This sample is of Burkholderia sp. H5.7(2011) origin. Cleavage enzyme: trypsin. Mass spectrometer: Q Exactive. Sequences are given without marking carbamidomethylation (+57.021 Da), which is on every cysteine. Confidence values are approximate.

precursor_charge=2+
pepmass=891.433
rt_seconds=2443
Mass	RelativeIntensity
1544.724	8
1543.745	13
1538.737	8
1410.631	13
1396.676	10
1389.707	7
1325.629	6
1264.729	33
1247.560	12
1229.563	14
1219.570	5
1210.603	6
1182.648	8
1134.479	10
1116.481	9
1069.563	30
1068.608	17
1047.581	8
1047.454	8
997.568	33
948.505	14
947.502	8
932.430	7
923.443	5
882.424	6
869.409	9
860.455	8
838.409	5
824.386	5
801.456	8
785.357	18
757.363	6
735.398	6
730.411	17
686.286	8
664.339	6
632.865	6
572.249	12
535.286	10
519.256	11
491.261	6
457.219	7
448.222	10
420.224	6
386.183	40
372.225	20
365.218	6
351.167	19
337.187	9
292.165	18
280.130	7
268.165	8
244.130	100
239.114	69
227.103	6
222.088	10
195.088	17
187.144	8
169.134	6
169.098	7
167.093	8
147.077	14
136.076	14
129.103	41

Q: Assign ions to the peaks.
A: imm Y at 136.076 | y1 at 147.077 | y2-17 at 227.103 | b2 at 239.114 | y2 at 244.130 | int YK at 292.165 | y3 at 372.225 | b3 at 386.183 | b4 at 457.219 | y4 at 535.286 | b5 at 572.249 | b7 at 686.286 | y6 at 735.398 | a8 at 757.363 | b8 at 785.357 | precursor-18(2+) at 882.424 | b9 at 932.430 | b10 at 1047.454 | b11-18 at 1116.481 | b11 at 1134.479 | y11 at 1210.603 | a12 at 1219.570 | b12-18 at 1229.563 | b12 at 1247.560 | y12 at 1325.629 | y13 at 1396.676 | b13 at 1410.631 | b14 at 1538.737 | y14 at 1543.745

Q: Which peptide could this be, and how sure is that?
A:
#1 THFADGGVFDSIYKPQ - 99%

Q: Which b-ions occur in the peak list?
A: b2, b3, b4, b5, b7, b8, b9, b10, b11, b12, b13 and b14.